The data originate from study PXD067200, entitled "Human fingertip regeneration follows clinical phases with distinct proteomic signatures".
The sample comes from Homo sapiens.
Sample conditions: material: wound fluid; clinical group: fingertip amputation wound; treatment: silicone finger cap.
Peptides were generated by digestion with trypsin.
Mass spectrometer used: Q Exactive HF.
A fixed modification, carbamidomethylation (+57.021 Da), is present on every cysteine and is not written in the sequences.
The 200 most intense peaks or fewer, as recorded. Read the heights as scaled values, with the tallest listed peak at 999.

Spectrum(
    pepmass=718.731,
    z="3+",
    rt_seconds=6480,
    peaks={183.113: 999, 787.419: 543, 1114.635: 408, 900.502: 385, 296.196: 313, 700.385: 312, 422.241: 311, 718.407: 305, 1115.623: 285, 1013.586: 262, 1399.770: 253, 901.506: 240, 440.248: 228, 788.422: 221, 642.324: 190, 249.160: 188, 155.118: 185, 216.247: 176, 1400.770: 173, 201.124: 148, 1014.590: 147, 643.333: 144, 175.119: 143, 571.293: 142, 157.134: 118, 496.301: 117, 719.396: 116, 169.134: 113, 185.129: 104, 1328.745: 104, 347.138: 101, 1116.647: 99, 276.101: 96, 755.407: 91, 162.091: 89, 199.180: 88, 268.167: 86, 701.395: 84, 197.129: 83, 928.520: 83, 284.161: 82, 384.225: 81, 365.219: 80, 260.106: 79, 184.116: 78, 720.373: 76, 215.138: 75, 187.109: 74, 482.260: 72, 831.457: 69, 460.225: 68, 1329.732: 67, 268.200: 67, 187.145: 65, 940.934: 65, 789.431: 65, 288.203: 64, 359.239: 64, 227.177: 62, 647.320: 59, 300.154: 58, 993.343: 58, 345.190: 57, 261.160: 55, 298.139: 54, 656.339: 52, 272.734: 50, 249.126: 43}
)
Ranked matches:
1. [Delta:H(2)C(2)]-VGLSGMAIADVTLLSGFHALR - 90%
Explained intensity: 72%; Cleavages seen: 16 of 20; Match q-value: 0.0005; Neutral mass: 2153.171 Da; Order not shown by the fragments: V1-G2, S4-G5, D10-V11, G16-F17
Annotation:
183.11  b2
787.42  y7
1114.64  y10
900.50  y8
296.20  b3
700.39  y6
422.24  b5-H2O
1013.59  y9
1399.77  y13
901.51  y8 M+1
440.25  b5
788.42  y7 M+1
642.32  b7
155.12  a2
1400.77  y13 M+1
201.12  internal LS
1014.59  y9 M+1
643.33  b7 M+1
175.12  y1
571.29  b6
157.13  internal AI-CO
496.30  y4
185.13  internal AI
1328.75  y12
347.14  internal SGMA
276.10  internal SGM
755.41  b8
197.13  internal TL-H2O
365.22  b4-H2O
260.11  internal GMA
184.12  b2 M+1
215.14  internal TL
268.20  a3
187.15  internal TL-CO
789.43  y7 M+2
288.20  y2
359.24  y3
300.15  internal IAD